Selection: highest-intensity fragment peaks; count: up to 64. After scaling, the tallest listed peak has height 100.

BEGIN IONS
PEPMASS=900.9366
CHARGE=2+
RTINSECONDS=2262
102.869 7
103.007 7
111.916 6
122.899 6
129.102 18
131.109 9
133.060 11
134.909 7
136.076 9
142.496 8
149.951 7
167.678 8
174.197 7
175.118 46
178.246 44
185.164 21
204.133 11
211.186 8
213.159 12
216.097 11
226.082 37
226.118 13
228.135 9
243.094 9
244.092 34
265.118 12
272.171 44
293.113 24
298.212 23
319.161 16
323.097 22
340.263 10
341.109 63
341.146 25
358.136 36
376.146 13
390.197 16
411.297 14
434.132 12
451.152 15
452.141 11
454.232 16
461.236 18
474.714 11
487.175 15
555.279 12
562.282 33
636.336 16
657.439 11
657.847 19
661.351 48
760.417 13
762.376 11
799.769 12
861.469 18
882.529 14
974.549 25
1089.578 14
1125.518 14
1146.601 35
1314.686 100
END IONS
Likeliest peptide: ENDQPAGDLTVVTAADGK [confident, 99%]
Mods: none | Elemental formula: C74H121N21O31 | Monoisotopic mass: 1799.8537 Da | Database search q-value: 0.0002 | Protein match: Lipocalin-like domain-containing protein (CUB97_06975, A0A2M8M9W2) | Location: 62-79 | Precursor neutral mass: 1799.859 Da | Peptide ends: one end was not made by the enzyme
Peak assignments:
- y1-H2O, 129.102
- y2, 204.133
- a2, 216.097
- b2-H2O, 226.082
- int. QP, 226.118
- b2, 244.092
- y3, 319.161
- b3-H2O, 341.109
- int. DQP, 341.146
- int. NDQ, 358.136
- y4, 390.197
- int. PAGDL, 454.232
- y5, 461.236
- b4, 487.175
- int. PAGDLT, 555.279
- y6, 562.282
- y14++, 657.847
- y7, 661.351
- y8, 760.417
- y9, 861.469
- y10, 974.549
- y11, 1089.578
- y12, 1146.601
- y14, 1314.686

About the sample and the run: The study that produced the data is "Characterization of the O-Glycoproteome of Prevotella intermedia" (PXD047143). Organism(s): Prevotella intermedia ATCC 25611 = DSM 20706. For digestion, trypsin was used. Tandem mass spectra were obtained on Orbitrap Fusion Lumos.